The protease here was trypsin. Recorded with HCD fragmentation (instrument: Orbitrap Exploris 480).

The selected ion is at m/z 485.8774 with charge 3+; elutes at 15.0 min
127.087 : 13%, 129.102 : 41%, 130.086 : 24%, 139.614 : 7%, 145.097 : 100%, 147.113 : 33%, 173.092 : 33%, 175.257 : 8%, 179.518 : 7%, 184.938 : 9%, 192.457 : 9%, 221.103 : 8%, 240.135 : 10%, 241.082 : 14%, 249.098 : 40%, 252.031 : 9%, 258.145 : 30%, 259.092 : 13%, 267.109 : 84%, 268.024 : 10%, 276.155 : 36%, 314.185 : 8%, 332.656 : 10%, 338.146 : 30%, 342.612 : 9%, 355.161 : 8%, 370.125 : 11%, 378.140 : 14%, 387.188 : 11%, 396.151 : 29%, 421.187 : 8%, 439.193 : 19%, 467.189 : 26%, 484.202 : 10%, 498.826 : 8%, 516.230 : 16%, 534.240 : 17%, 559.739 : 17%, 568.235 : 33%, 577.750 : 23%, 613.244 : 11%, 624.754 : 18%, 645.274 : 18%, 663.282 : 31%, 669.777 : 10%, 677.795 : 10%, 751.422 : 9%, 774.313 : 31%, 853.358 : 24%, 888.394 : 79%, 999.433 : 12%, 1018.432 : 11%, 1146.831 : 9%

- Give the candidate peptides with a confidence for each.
  TAEHEPQEEEEK
Estimated confidence: 99%

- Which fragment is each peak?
  y1-18 = 129.102 | y1-17 = 130.086 | a2 = 145.097 | y1 = 147.113 | b2 = 173.092 | int(EE-18) = 241.082 | int(EH-18) = 249.098 | y2-18 = 258.145 | int(EE) = 259.092 | int(EH) = 267.109 | y2 = 276.155 | int(AEH) = 338.146 | int(EPQ) = 355.161 | int(EHE-18) = 378.140 | y3-18 = 387.188 | int(EHE) = 396.151 | b4-18 = 421.187 | b4 = 439.193 | int(AEHE) = 467.189 | int(EPQE) = 484.202 | y4-18 = 516.230 | y4 = 534.240 | b5 = 568.235 | y9^2 = 577.750 | int(PQEEE) = 613.244 | y5-18 = 645.274 | y5 = 663.282 | y11^2 = 677.795 | y6-17 = 774.313 | y7 = 888.394 | y8-18 = 999.433

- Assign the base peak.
  At m/z 145.097: a2, corresponding to the first 2 residues (TA), charge 1+, minus CO.

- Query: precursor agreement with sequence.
  Calculated m/z 485.8793 implies an error of -4.0 ppm.